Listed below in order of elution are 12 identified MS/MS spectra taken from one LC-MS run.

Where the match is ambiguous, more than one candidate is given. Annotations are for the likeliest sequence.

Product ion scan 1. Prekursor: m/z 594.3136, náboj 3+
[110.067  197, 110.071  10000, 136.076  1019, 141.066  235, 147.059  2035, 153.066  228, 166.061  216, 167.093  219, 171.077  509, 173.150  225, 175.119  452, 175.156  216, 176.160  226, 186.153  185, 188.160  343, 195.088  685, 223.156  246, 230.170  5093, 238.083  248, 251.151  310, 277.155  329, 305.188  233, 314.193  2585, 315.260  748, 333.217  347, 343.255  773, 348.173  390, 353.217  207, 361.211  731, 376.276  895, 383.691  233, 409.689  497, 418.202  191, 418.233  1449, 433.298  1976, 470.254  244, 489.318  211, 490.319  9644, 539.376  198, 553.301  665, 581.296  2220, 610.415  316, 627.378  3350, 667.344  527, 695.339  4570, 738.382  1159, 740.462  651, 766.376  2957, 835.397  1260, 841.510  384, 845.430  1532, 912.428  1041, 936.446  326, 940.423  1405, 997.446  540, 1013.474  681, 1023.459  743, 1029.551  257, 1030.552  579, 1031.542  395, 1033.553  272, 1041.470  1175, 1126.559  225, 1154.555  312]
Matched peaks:
110.071 → Imm-H
136.076 → Imm-Y
167.093 → int(HG-CO)
195.088 → int(HG)
223.156 → int(LH-CO)
230.170 → intact tag
251.151 → int(LH)
314.193 → y4²⁺
333.217 → a1
361.211 → b1
376.276 → y1
418.233 → b2
433.298 → y2
490.319 → y3
553.301 → a3
581.296 → b3
627.378 → y4
667.344 → a4
695.339 → b4
738.382 → a5
740.462 → y5
766.376 → b5
841.510 → y6
912.428 → a6
940.423 → b6
1013.474 → a7
1023.459 → b7-H2O
1041.470 → b7
1126.559 → a8
1154.555 → b8
Peptide call: [+229.1629]-MGYNAC[+71.0371]TLHGGK[+229.1629]
Estimated probability: 90%

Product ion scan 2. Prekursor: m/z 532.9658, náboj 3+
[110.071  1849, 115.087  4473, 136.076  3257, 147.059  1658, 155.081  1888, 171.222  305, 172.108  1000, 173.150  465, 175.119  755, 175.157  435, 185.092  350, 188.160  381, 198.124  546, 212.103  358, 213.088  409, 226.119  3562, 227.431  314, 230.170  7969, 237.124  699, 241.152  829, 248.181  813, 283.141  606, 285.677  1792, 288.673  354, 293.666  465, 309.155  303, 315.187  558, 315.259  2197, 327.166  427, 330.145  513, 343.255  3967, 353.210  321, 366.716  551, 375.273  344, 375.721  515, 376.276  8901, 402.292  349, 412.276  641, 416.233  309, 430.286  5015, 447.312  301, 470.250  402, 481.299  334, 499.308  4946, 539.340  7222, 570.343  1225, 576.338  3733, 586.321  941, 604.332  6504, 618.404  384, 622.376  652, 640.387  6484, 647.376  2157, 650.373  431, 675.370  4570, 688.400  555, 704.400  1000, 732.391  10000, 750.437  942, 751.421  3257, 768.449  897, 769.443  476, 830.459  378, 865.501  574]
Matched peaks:
136.076 → Imm-Y
155.081 → int(GP)
198.124 → int(PQ-CO)
226.119 → int(PQ)
230.170 → intact tag
283.141 → int(GPQ)
309.155 → int(PQT-H2O)
315.259 → a1
327.166 → int(PQT)
343.255 → b1
375.721 → y4-H2O²⁺
376.276 → y1
402.292 → a2
412.276 → b2-H2O
430.286 → b2
539.340 → y2
576.338 → a3
586.321 → b3-H2O
604.332 → b3
622.376 → y3-H2O
640.387 → y3
647.376 → a4
675.370 → b4
704.400 → a5
732.391 → b5
750.437 → y4-H2O
751.421 → y4-NH3
768.449 → y4
865.501 → y5
Peptide call: [+229.1629]-ISC[+71.0371]AGPQTYK[+229.1629]
Estimated probability: 90%

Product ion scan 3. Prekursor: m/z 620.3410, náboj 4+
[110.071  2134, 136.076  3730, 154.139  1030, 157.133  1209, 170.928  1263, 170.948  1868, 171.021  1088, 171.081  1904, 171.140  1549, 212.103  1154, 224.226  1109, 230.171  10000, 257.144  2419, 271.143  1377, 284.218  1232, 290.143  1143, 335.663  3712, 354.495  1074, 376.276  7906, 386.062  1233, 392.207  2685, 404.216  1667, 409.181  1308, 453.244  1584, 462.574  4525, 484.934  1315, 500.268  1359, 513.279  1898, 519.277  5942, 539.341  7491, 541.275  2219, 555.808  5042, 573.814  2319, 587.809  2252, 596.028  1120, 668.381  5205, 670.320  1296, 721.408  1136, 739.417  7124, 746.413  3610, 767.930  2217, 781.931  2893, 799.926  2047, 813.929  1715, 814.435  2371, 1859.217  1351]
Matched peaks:
110.071 → Imm-H
136.076 → Imm-Y
212.103 → int(PN)
230.171 → intact tag
271.143 → b2²⁺
335.663 → b3²⁺
376.276 → y1
392.207 → b5³⁺
404.216 → b1
409.181 → b4²⁺
453.244 → int(PNLGA)
462.574 → b7³⁺
500.268 → b8³⁺
513.279 → a2
519.277 → b9³⁺
539.341 → y2
541.275 → b2
587.809 → b5²⁺
668.381 → y3
670.320 → b3
721.408 → y4-H2O
739.417 → y4
813.929 → b10²⁺
814.435 → b10²⁺ isotope
Peptide call: [+229.1629]-C[+71.0371]HEM[+15.9949]K[+229.1629]PNLGAIAEYK[+229.1629]
Estimated probability: 90%

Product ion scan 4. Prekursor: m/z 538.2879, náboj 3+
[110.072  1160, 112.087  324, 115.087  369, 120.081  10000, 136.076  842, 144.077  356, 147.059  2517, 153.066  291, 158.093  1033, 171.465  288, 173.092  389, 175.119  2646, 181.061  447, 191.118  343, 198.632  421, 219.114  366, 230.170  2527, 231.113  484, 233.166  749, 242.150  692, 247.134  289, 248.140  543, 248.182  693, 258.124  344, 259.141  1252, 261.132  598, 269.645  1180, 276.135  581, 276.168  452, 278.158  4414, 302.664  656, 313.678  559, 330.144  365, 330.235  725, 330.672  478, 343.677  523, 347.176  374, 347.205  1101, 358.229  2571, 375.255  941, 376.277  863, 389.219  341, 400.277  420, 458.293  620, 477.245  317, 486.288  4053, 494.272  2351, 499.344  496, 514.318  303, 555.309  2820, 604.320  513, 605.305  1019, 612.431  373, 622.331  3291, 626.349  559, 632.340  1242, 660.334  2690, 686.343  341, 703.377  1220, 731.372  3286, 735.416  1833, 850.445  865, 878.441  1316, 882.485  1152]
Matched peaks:
112.087 → Imm-R-NH3
120.081 → Imm-F
158.093 → y1-NH3
173.092 → int(AT)
175.119 → y1
191.118 → int(AF-CO)
219.114 → int(AF)
230.170 → intact tag
242.150 → int(IQ)
248.140 → int(QF-CO)
259.141 → y2-NH3
276.135 → int(QF)
276.168 → y2
302.664 → y5-H2O²⁺
330.235 → a1
347.205 → y3
358.229 → b1
389.219 → int(FIQ)
458.293 → a2
477.245 → y4-NH3
486.288 → b2
494.272 → y4
604.320 → y5-H2O
605.305 → y5-NH3
622.331 → y5
632.340 → a3
660.334 → b3
703.377 → a4
731.372 → b4
735.416 → y6
850.445 → a5
878.441 → b5
882.485 → y7
Peptide call: [+229.1629]-QQC[+71.0371]AFIQFATR
Estimated probability: 90%

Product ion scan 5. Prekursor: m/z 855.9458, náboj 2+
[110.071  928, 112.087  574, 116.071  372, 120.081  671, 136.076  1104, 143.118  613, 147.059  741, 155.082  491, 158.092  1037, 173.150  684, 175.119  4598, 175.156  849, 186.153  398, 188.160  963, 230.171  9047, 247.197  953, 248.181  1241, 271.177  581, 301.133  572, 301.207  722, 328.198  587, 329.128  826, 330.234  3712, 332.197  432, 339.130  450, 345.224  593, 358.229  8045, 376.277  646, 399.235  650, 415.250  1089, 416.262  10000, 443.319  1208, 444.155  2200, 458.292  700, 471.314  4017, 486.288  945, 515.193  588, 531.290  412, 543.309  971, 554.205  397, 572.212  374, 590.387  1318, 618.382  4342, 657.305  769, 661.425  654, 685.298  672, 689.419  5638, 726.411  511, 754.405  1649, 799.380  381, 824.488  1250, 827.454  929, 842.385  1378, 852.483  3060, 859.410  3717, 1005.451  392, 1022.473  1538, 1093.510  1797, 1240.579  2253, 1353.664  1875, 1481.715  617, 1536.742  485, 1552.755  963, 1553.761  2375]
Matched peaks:
112.087 → Imm-R-NH3
120.081 → Imm-F
136.076 → Imm-Y
155.082 → int(PG)
158.092 → y1-NH3
175.119 → y1
230.171 → intact tag
271.177 → y2-NH3
328.198 → y3-NH3
329.128 → int(PGC[+71.0371])
330.234 → a1
332.197 → int(LFA)
345.224 → y3
358.229 → b1
399.235 → y4-NH3
416.262 → y4
443.319 → a2
444.155 → int(PGC[+71.0371]D)
471.314 → b2
515.193 → int(PGC[+71.0371]DA)
531.290 → y5
572.212 → int(PGC[+71.0371]DAG)
590.387 → a3
618.382 → b3
661.425 → a4
689.419 → b4
824.488 → a5
842.385 → y8-NH3
852.483 → b5
859.410 → y8
1005.451 → y9-NH3
1022.473 → y9
1093.510 → y10
1240.579 → y11
1353.664 → y12
Peptide call: [+229.1629]-QLFAYPGC[+71.0371]DAGIR
Estimated probability: 90%

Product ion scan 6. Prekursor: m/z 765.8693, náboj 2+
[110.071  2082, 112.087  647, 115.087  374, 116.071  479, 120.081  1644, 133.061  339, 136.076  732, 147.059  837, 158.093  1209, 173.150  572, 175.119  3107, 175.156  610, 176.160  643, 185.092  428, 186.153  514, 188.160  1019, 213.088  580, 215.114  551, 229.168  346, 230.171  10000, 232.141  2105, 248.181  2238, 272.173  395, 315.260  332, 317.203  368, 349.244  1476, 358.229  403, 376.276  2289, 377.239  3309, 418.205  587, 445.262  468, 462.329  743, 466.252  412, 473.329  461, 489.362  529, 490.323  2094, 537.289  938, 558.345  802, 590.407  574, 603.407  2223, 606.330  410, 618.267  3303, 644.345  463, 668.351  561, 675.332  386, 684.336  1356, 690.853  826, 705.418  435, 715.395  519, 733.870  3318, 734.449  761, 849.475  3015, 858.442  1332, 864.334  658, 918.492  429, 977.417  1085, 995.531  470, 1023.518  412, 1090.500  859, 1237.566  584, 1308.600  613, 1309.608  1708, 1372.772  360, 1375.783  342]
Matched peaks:
112.087 → Imm-R-NH3
120.081 → Imm-F
158.093 → y1-NH3
175.119 → y1
215.114 → y2-NH3
230.171 → intact tag
232.141 → y2
349.244 → a1
377.239 → b1
462.329 → a2
490.323 → b2
603.407 → b3
618.267 → y5-CH4SO
733.870 → prec-CH4SO²⁺
734.449 → b4
849.475 → b5
864.334 → y7-CH4SO
977.417 → y8-CH4SO
995.531 → a6
1023.518 → b6
1090.500 → y9-CH4SO
Peptide call: [+229.1629]-FILMDC[+71.0371]M[+15.9949]EGR
Estimated probability: 90%

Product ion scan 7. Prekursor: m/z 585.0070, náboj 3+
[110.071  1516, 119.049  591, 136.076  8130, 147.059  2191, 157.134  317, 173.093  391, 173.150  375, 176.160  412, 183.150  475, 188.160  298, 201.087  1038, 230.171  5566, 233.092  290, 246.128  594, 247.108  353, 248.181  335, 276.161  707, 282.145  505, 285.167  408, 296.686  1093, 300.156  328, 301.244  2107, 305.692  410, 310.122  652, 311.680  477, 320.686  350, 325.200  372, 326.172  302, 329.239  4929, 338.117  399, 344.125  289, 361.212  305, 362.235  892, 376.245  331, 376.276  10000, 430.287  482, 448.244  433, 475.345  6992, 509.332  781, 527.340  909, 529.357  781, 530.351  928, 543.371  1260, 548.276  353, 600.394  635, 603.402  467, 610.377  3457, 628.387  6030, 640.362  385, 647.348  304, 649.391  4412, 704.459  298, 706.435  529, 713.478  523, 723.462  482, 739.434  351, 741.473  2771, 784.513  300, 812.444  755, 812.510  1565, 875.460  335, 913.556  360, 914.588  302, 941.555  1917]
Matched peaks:
136.076 → Imm-Y
173.093 → int(AE-CO)
201.087 → int(AE)
230.171 → intact tag
282.145 → int(PTT-H2O)
300.156 → int(PTT)
301.244 → a1
310.122 → int(YC[+71.0371]-CO)
325.200 → y3²⁺
329.239 → b1
338.117 → int(YC[+71.0371])
376.276 → y1
475.345 → y2
509.332 → b3-H2O
527.340 → b3
600.394 → a4
610.377 → b4-H2O
628.387 → b4
649.391 → y3
713.478 → a5
723.462 → b5-H2O
741.473 → b5
784.513 → a6
812.510 → b6
913.556 → a7
941.555 → b7
Peptide call: [+229.1629]-VPTTLAEYC[+71.0371]VK[+229.1629]
Estimated probability: 90%

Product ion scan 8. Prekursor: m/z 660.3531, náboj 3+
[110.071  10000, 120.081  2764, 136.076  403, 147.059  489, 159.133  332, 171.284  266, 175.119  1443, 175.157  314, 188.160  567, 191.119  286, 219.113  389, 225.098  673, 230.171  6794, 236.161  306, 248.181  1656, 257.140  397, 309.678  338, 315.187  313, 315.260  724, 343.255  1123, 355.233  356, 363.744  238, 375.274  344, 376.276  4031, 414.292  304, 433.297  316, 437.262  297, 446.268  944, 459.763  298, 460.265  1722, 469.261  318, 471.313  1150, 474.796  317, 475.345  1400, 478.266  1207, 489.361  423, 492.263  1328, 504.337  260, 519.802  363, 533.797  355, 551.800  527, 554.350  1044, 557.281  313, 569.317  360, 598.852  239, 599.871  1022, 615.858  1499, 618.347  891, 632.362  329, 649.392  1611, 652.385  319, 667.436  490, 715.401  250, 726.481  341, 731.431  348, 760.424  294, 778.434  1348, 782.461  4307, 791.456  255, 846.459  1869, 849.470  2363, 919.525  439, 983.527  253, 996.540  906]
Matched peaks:
110.071 → Imm-H
120.081 → Imm-F
191.119 → int(FA-CO)
219.113 → int(FA)
230.171 → intact tag
315.260 → a1
343.255 → b1
376.276 → y1
471.313 → b2
475.345 → y2
492.263 → b6²⁺
554.350 → b3-CH4SO
557.281 → b7-NH3²⁺
618.347 → b3
632.362 → y3-NH3
649.392 → y3
667.436 → b4-CH4SO
731.431 → b4
760.424 → y4-H2O
778.434 → y4
782.461 → b5-CH4SO
846.459 → b5
849.470 → y5
919.525 → b6-CH4SO
983.527 → b6
996.540 → y6
Peptide call: [+229.1629]-LQM[+15.9949]LDHFAEC[+71.0371]VK[+229.1629]
Estimated probability: 90%

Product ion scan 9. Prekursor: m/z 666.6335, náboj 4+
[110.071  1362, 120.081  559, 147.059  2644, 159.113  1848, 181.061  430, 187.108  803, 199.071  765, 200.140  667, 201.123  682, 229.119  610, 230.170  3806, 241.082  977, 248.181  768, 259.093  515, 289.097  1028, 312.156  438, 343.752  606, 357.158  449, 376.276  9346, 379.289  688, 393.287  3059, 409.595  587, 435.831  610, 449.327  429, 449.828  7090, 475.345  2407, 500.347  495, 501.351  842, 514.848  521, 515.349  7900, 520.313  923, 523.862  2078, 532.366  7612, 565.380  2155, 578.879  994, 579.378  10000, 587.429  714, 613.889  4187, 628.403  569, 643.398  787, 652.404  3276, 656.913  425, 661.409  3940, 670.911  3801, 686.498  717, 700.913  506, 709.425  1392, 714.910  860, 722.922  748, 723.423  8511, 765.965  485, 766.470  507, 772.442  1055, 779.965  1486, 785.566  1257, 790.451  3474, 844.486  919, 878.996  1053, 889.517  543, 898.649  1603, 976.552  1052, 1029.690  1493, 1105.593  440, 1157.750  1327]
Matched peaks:
159.113 → int(SV-CO)
187.108 → int(SV)
201.123 → int(VE-CO)
229.119 → int(VE)
230.170 → intact tag
241.082 → int(EE-H2O)
259.093 → int(EE)
289.097 → int(C[+71.0371]N)
343.752 → b2²⁺
376.276 → y1
393.287 → b3²⁺
449.828 → b4²⁺
475.345 → y2
515.349 → b5²⁺
532.366 → y3
579.378 → b6²⁺
587.429 → b1
643.398 → y4-H2O
661.409 → y4
686.498 → b2
714.910 → b8-NH3²⁺
723.423 → b8²⁺
772.442 → y5-H2O
779.965 → b9²⁺
785.566 → b3
790.451 → y5
844.486 → b10²⁺
878.996 → b11-H2O²⁺
889.517 → y6
898.649 → b4
976.552 → y7
1029.690 → b5
1105.593 → y8
1157.750 → b6
Peptide call: [+229.1629]-K[+229.1629]VVLMQC[+71.0371]NIESVEEGVK[+229.1629]
Estimated probability: 90%

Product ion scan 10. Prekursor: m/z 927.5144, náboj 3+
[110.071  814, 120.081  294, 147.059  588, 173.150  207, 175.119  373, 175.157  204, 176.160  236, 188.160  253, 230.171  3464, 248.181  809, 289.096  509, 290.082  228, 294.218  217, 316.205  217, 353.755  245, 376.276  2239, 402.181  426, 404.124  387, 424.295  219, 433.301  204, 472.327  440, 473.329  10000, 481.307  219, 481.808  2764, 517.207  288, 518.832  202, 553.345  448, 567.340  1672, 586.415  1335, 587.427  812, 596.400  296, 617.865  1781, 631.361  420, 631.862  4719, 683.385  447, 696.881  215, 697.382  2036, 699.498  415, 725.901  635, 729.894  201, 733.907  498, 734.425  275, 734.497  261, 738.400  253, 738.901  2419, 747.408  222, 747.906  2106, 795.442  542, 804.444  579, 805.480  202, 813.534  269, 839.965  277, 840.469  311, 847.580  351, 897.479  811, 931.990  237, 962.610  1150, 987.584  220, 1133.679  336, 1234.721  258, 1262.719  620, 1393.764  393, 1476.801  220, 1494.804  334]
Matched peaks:
120.081 → Imm-F
230.171 → intact tag
289.096 → int(C[+71.0371]N)
290.082 → int(DC[+71.0371])
294.218 → b1²⁺
376.276 → y1
402.181 → int(C[+71.0371]NL)
404.124 → int(DC[+71.0371]N)
424.295 → b3²⁺
473.329 → y2
481.808 → b4²⁺
517.207 → int(DC[+71.0371]NL)
567.340 → b6²⁺
586.415 → y3
587.427 → b1
631.862 → b7²⁺
697.382 → b8²⁺
699.498 → y4
734.497 → b2
738.901 → b9-H2O²⁺
747.906 → b9²⁺
795.442 → b10-H2O²⁺
804.444 → b10²⁺
813.534 → y5
839.965 → b11²⁺
840.469 → b11²⁺ isotope
847.580 → b3
897.479 → b12²⁺
962.610 → b4
987.584 → y6
1133.679 → b6
1234.721 → a7
1262.719 → b7
1393.764 → b8
1476.801 → b9-H2O
1494.804 → b9
Peptide call: [+229.1629]-K[+229.1629]FLDGNEMTLADC[+71.0371]NLLPK[+229.1629]
Estimated probability: 90%

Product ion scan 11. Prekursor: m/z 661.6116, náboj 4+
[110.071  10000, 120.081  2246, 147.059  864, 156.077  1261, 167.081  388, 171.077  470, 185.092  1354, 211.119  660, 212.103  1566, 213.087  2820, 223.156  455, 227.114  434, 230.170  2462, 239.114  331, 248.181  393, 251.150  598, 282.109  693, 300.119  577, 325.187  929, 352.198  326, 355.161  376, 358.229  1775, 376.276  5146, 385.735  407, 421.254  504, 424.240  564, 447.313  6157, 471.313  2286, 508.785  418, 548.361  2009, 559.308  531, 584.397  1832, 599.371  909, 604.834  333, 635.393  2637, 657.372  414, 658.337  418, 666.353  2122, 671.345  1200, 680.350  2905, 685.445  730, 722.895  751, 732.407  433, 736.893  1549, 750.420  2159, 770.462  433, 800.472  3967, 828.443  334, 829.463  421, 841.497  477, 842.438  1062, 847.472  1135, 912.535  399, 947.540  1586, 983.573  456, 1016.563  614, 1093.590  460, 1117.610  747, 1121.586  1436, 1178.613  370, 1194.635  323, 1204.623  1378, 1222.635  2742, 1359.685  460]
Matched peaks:
110.071 → Imm-H
120.081 → Imm-F
185.092 → int(PD-CO)
211.119 → int(TH-CO)
212.103 → int(PN)
213.087 → int(PD)
223.156 → int(HL-CO)
230.170 → intact tag
239.114 → int(TH)
251.150 → int(HL)
282.109 → int(PDS-H2O)
300.119 → int(PDS)
325.187 → int(LPN)
352.198 → int(THL)
358.229 → b1
376.276 → y1
424.240 → y6²⁺
447.313 → y2
471.313 → b2
548.361 → y3
584.397 → b3
635.393 → y4
671.345 → b9-H2O²⁺
680.350 → b9²⁺
685.445 → b4
732.407 → y5-H2O
736.893 → b10²⁺
750.420 → y5
800.472 → b5
829.463 → y6-H2O
842.438 → b12²⁺
847.472 → y6
947.540 → b6
1093.590 → a7
1121.586 → b7
1194.635 → a8
1204.623 → b8-H2O
1222.635 → b8
1359.685 → b9
Peptide call: [+229.1629]-QLLTDFC[+71.0371]THLPNLPDSTAK[+229.1629]
Estimated probability: 90%

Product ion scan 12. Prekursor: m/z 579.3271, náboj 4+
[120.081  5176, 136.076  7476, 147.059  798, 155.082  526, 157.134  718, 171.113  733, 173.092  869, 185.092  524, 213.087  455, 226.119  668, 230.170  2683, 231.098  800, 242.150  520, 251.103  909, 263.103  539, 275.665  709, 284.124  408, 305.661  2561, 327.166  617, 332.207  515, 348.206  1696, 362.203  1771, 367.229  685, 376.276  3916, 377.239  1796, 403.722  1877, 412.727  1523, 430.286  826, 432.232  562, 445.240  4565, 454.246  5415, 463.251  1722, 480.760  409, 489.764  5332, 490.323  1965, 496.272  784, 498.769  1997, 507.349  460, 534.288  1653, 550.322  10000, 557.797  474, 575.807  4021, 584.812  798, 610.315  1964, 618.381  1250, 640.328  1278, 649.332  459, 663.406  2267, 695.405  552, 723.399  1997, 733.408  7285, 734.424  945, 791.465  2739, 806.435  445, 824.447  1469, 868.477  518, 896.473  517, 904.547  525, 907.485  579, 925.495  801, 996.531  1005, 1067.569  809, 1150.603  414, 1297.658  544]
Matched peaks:
155.082 → int(TA-H2O)
171.113 → int(IG)
173.092 → int(TA)
213.087 → int(TE-H2O)
230.170 → intact tag
231.098 → int(TE)
242.150 → int(IGA)
275.665 → y2²⁺
305.661 → b3²⁺
332.207 → y3²⁺
362.203 → b4²⁺
367.229 → b1
376.276 → y1
403.722 → b5-H2O²⁺
412.727 → b5²⁺
454.246 → b6-H2O²⁺
463.251 → b6²⁺
489.764 → b7-H2O²⁺
496.272 → b2
498.769 → b7²⁺
534.288 → b8²⁺
550.322 → y2
575.807 → b9-H2O²⁺
584.812 → b9²⁺
610.315 → b3
640.328 → b10-H2O²⁺
649.332 → b10²⁺
663.406 → y3
695.405 → y11²⁺
723.399 → b4
791.465 → y5
806.435 → b5-H2O
824.447 → b5
904.547 → y6
907.485 → b6-H2O
925.495 → b6
996.531 → b7
1067.569 → b8
1150.603 → b9-H2O
1297.658 → b10
Peptide call: [+229.1629]-HENITTAATEIIGAIC[+71.0371]K[+229.1629]
Estimated probability: 90%

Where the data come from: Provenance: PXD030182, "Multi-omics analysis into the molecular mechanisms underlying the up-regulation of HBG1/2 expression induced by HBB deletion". The sample material stems from Homo sapiens. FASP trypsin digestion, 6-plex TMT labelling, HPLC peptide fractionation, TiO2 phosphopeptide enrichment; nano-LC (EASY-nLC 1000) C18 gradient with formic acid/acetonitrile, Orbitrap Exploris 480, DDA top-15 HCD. Recorded for this sample: strain: HUDEP2; material: cells; mixed conditions: wild type and HBB knockout. Digest: trypsin. Ions fragmented via HCD.